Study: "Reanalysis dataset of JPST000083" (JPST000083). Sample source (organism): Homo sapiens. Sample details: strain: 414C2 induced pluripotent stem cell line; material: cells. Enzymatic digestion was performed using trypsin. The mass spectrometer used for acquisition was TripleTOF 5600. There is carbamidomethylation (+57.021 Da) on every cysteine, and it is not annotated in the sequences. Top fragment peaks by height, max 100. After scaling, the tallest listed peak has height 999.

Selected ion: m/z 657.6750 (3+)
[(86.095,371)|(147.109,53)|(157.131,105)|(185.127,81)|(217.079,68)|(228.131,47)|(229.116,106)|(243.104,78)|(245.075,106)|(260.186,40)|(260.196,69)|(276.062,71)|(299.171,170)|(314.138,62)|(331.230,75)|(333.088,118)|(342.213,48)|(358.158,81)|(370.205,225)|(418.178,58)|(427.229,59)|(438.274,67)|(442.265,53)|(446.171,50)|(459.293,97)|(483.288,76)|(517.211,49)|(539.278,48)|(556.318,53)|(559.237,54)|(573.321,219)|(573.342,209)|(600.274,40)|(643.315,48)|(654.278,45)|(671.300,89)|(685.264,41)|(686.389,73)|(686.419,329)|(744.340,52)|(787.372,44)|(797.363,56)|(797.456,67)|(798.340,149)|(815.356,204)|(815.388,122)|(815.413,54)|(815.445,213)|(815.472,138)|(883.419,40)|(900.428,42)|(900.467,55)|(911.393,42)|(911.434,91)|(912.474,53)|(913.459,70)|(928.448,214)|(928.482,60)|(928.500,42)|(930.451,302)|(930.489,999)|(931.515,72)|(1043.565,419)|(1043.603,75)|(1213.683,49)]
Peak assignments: 930.49 y8, 1043.57 y9, 86.10 imm(L/I), 686.42 y6, 370.21 b4, 928.45 b9, 573.34 y5, 815.36 b8, 299.17 b3, 798.34 b8-NH3, 815.47 y7, 333.09 CDG internal, 229.12 ID internal, 245.08 DE internal, 157.13 a2, 459.29 y4, 911.43 b9-NH3, 358.16 IDE internal, 185.13 b2, 483.29 b5, 331.23 y3, 276.06 CD internal, 913.46 y8-NH3, 260.20 y2, 797.46 y7-H2O, 427.23 LNQA internal, 797.36 b8-H2O, 442.27 y4-NH3, 912.47 y8-H2O, 556.32 y5-NH3, 446.17 LCDG internal, 1213.68 y11, 643.32 b6, 342.21 a4, 787.37 a8
Rank 1: ALNALCDGLIDELNQALK
Posterior probability: 0.99
Mods: only the fixed ones | Chemical formula: C84H143N23O29S | Calculated mass: 1970.0143 Da | Cleavages seen: 15 of 17 | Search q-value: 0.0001 | From protein: Enoyl-CoA hydratase, mitochondrial (ECHS1, P30084) | Location: 57-74 | Neutral mass: 1970.003 Da | Order taken from the database: A1-L2, L17-K18